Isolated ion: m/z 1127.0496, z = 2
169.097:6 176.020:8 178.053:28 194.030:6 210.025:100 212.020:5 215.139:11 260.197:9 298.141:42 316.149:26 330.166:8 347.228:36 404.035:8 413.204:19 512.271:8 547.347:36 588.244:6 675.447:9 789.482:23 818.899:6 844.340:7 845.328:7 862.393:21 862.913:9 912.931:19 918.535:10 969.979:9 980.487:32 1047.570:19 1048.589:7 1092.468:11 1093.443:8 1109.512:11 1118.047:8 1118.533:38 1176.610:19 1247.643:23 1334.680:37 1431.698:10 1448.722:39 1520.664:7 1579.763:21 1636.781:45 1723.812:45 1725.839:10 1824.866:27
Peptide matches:
  VSELTSGMNSAEEENKSLSLK (prob. 99%)
Modified residues: none
Calculated monoisotopic mass: 2252.0842 Da
Intensity explained: 65%
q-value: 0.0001
Measured neutral mass: 2252.085 Da
Order not fixed by the main ion series: V1-E3, S17-L18, L20-K21
Peaks accounted for:
mz,ion
260.197,y2
347.228,y3
547.347,y5
675.447,y6
789.482,y7
918.535,y8
1047.570,y9
1176.610,y10
1247.643,y11
1334.680,y12
1448.722,y13
1579.763,y14
1636.781,y15
818.899,y15^2
1723.812,y16
1824.866,y17
912.931,y17^2
316.149,b3
1431.698,y13-NH3
169.097,b2-H2O
298.141,b3-H2O
512.271,b5-H2O
1118.047,parent-H2O^2
1118.533,parent-NH3^2
215.139,int. LT
330.166,int. SEL

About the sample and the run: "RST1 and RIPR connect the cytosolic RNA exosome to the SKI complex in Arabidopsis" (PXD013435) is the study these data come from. The sample originates from Arabidopsis thaliana. Peptides were produced with trypsin as the protease. For these measurements the instrument was Q Exactive.